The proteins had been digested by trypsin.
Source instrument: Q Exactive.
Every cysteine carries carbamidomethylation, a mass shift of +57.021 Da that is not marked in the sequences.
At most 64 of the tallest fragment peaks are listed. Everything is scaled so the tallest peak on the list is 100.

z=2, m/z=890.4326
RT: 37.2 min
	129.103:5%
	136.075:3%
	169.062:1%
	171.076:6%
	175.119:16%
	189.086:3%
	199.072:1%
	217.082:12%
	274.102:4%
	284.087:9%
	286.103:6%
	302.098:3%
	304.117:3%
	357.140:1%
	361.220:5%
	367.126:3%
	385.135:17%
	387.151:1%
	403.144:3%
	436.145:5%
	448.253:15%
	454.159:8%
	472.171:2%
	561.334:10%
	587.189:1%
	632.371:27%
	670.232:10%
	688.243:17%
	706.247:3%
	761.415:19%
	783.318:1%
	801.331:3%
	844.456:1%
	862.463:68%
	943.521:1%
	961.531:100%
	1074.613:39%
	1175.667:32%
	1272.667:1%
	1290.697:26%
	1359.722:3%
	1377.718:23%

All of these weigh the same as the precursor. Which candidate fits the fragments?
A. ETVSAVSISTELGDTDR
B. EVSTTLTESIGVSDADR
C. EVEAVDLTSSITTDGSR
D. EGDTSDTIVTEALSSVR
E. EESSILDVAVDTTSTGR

EGDTSDTIVTEALSSVR, choice D. Compare the matched b and y ions: 1 for A, 1 for B, 1 for C, 15 for D and 1 for E.

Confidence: firm, 99%
Assigned peaks: 175.119 = y1, 361.220 = y3, 448.253 = y4, 561.334 = y5, 632.371 = y6, 761.415 = y7, 862.463 = y8, 961.531 = y9, 1074.613 = y10, 1175.667 = y11, 1290.697 = y12, 1377.718 = y13, 302.098 = b3, 403.144 = b4, 706.247 = b7, 844.456 = y8-H2O, 943.521 = y9-H2O, 1272.667 = y12-H2O, 1359.722 = y13-H2O, 169.062 = b2-H2O, 284.087 = b3-H2O, 385.135 = b4-H2O, 472.171 = b5-H2O, 587.189 = b6-H2O, 688.243 = b7-H2O, 801.331 = b8-H2O, 274.102 = a3, 171.076 = int TS-H2O, 189.086 = int TS, 199.072 = int DT-H2O, 217.082 = int DT